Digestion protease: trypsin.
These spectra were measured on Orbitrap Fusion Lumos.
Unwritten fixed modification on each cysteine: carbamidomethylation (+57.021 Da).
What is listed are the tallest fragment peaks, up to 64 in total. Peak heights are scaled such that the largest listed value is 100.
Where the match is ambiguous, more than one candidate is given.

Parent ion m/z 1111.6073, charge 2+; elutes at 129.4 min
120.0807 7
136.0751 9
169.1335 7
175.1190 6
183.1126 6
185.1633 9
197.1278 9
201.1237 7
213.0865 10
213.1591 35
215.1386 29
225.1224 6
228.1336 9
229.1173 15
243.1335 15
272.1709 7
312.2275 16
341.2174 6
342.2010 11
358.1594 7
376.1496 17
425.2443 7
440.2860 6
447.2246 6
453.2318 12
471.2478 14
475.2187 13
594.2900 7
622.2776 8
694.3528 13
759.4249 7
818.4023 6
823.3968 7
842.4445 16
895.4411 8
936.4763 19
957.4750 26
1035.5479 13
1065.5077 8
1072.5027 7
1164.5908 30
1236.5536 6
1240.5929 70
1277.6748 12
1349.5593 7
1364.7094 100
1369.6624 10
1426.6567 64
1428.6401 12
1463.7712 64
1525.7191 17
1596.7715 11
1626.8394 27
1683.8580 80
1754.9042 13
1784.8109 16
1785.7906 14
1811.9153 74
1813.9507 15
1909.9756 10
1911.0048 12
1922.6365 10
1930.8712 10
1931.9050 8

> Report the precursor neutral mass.
2221.200 Da, calculated as (m/z − 1.00728) × 2.

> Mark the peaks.
175.1190 is y1, 694.3528 is y5, 823.3968 is y6, 936.4763 is y7, 1035.5479 is y8, 1164.5908 is y9, 1277.6748 is y10, 1364.7094 is y11, 1463.7712 is y12, 1626.8394 is y13, 1683.8580 is y14, 842.4445 is y14^2+, 1754.9042 is y15, 1811.9153 is y16, 1911.0048 is y17, 213.1591 is b2, 312.2275 is b3, 185.1633 is a2, 183.1126 is SL-18 internal, 201.1237 is SL internal, 228.1336 is NL internal, 229.1173 is EV internal, 342.2010 is LEV internal, 136.0751 is Y immonium

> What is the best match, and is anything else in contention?
#1 VLVVGAGYVSLEVLENLYER, probability 99%
Probable second peptide in the scan: EILDLPDYVFPVFGMAVGEPADDENGAAKPR/3 at m/z 1111.55, with 243.1335 is b2, 272.1709 is y2, 471.2478 is b4, 957.4750 is y9, 1072.5027 is y10, 1240.5929 is y12, 1426.6567 is y14, 1525.7191 is y15, 1596.7715 is y16, 1931.9050 is y19